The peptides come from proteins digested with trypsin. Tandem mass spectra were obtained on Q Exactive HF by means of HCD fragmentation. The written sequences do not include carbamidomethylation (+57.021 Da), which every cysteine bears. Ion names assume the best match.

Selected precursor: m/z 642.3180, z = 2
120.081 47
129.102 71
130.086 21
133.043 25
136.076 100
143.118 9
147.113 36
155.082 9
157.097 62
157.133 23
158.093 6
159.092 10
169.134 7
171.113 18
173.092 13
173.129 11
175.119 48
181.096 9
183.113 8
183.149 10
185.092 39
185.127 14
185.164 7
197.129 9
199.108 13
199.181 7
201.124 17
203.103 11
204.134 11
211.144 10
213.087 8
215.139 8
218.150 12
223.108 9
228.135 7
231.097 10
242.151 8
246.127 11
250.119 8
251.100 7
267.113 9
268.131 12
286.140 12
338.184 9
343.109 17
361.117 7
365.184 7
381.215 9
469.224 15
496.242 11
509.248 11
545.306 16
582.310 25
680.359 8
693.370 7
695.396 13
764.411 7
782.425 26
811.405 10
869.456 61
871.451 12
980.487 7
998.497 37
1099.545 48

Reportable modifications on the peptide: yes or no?
Modifications to report: none.

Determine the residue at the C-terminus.
Arginine, written R.

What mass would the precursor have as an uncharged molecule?
A neutral mass of 1282.621 Da follows from (m/z − 1.00728) × 2.

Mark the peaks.
imm. Y	136.076
a2	157.097
y7	869.456
y1	175.119
y9	1099.545
b2	185.092
y8	998.497
y6	782.425
y4	582.310
PT-CO internal	171.113
SI internal	201.124
y3	469.224
PT internal	199.108
y5	695.396
b3-H2O	268.131
b3	286.140
TE-CO internal	203.103
SI-CO internal	173.129
TE internal	231.097
y2	338.184
PT-H2O internal	181.096
TE-H2O internal	213.087
SI-H2O internal	183.113
y8-H2O	980.487
y6-H2O	764.411
y1-NH3	158.093

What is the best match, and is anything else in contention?
SPTESSILMYR (prob. 99%)

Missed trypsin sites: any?
The peptide contains none.

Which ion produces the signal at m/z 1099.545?
mz=1099.545; ion=y9; description=the last 9 residues (TESSILMYR), charge 1+

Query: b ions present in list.
b2 and b3.

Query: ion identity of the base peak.
m/z 136.076 = imm. Y; the immonium ion of tyrosine.